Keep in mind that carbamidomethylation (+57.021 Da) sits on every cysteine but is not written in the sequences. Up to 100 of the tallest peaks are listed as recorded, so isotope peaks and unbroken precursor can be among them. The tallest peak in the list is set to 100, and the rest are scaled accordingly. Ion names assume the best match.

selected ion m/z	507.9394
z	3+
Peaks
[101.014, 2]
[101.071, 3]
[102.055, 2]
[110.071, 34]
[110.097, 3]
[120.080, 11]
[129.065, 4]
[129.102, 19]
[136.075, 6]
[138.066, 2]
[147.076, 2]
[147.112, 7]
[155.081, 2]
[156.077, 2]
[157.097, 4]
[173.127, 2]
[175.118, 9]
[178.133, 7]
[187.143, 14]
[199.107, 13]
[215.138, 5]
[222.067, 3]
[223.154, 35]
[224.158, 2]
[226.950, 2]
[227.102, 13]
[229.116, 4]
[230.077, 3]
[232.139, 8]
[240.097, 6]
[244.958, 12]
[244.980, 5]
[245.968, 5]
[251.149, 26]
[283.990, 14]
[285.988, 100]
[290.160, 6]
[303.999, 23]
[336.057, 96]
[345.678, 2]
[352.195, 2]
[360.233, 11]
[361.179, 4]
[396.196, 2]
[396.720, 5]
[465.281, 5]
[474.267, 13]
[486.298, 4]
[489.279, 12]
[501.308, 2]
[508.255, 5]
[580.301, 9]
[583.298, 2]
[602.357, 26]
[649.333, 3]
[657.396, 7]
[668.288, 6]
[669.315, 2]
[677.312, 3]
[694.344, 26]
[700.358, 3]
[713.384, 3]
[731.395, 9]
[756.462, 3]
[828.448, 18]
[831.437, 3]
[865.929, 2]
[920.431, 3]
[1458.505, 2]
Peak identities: 102.055 immonium E | 110.071 immonium H | 129.102 y_1-H2O | 147.112 y_1 | 223.154 a_2 | 224.158 a_2 13C | 251.149 b_2 | 352.195 b_3 | 360.233 y_3 | 396.196 b_7²⁺ | 465.281 b_4 | 489.279 y_4 | 580.301 b_5 | 602.357 y_5 | 677.312 b_6-NH3 | 694.344 b_6 | 713.384 y_6-H2O | 731.395 y_6 | 828.448 y_7 | 920.431 b_8
Peptide: HITIDNPELEGRK, probability 99%
Chemical formula: C65H108N20O22
Calculated monoisotopic mass: 1520.7947 Da
Precursor error: +1.1 ppm
Matched intensity: 36%
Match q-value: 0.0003
Observed mass: 1520.796 Da

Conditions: The digest was prepared with trypsin. The data come from Q Exactive. Where isotope peaks gave a fragment's charge, it was converted to its singly charged m/z.